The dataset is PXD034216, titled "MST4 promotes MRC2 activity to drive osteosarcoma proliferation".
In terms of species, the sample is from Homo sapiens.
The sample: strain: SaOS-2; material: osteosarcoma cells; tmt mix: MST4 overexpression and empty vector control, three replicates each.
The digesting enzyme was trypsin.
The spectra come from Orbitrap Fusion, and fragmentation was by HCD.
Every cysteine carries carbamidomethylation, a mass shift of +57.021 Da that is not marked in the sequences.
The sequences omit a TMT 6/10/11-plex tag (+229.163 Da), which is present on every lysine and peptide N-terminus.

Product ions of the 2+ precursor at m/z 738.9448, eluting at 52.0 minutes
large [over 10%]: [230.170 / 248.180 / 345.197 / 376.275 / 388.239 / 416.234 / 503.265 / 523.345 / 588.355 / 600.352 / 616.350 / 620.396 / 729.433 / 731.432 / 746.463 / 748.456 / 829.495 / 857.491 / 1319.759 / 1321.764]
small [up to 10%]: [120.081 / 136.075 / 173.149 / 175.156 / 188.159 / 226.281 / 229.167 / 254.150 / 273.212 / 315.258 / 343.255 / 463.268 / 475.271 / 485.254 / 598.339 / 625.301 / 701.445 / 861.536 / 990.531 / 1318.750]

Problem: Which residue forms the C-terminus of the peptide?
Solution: Lysine (K)

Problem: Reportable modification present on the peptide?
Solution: No, none to report.

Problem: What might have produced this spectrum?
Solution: DASLLQPFK (confident)

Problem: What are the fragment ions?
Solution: 120.081 (immonium F), 230.170 (intact tag), 345.197 (b1), 376.275 (y1), 388.239 (a2), 416.234 (b2), 475.271 (a3), 485.254 (b3-18), 503.265 (b3), 523.345 (y2), 588.355 (a4), 598.339 (b4-18), 616.350 (b4), 620.396 (y3), 729.433 (b5), 731.432 (y4-17), 748.456 (y4), 829.495 (a6), 857.491 (b6), 861.536 (y5)

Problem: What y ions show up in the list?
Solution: y1, y2, y3, y4 and y5.